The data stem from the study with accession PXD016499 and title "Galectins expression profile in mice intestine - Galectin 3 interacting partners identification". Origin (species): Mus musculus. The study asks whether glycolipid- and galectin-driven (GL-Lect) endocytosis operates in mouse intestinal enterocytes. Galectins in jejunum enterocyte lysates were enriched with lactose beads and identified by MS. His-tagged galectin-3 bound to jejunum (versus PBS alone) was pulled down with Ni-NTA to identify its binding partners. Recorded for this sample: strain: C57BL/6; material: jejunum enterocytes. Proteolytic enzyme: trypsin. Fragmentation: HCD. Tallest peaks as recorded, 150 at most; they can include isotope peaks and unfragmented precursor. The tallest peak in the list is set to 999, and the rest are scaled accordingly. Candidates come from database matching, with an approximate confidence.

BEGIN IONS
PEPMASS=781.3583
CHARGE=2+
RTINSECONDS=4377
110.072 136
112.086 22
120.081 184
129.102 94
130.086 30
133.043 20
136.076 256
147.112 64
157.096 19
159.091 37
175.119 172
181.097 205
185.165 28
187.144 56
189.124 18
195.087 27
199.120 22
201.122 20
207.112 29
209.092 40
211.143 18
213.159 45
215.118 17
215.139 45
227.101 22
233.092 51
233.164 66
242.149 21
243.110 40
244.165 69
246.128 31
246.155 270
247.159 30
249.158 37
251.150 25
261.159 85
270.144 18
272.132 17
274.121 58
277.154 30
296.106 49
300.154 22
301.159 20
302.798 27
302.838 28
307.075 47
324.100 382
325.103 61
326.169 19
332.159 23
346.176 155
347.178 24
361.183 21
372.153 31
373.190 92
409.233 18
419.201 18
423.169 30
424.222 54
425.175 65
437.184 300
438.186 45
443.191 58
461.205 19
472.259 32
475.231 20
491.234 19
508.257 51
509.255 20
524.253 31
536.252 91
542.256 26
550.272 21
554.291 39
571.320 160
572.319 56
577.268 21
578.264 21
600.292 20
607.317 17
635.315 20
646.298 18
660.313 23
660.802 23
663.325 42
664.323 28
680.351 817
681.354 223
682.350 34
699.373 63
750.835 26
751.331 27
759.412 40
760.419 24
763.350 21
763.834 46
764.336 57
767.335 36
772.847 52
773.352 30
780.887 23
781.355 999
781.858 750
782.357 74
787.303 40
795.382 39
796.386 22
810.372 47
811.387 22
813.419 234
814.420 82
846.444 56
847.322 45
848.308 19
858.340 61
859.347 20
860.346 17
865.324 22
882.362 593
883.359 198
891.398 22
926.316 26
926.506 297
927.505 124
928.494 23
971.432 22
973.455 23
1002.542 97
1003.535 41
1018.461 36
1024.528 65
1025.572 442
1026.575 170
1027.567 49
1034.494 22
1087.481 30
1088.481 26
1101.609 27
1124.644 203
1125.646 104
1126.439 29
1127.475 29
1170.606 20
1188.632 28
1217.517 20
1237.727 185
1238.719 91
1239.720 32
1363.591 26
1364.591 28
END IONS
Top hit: [+42.0106]-RFEYEDPFFNR - 80%
Precursor neutral mass: 1560.702 Da
Marked peaks:
112.086 imm. R-NH3
120.081 imm. F
136.076 imm. Y
175.119 y1
199.120 b1
272.132 y2-NH3
419.201 y3-NH3
475.231 b3
663.325 y5-NH3
664.323 y5-NH3 iso1
680.351 y5
681.354 y5 iso1
767.335 b5
772.847 prec-NH3²⁺
773.352 prec-NH3²⁺ iso1
781.355 prec²⁺
781.858 prec²⁺ iso1
782.357 prec²⁺ iso2
795.382 y6
796.386 y6 iso1
882.362 b6
883.359 b6 iso1
1087.481 y8
1088.481 y8 iso1
1363.591 y10
1364.591 y10 iso1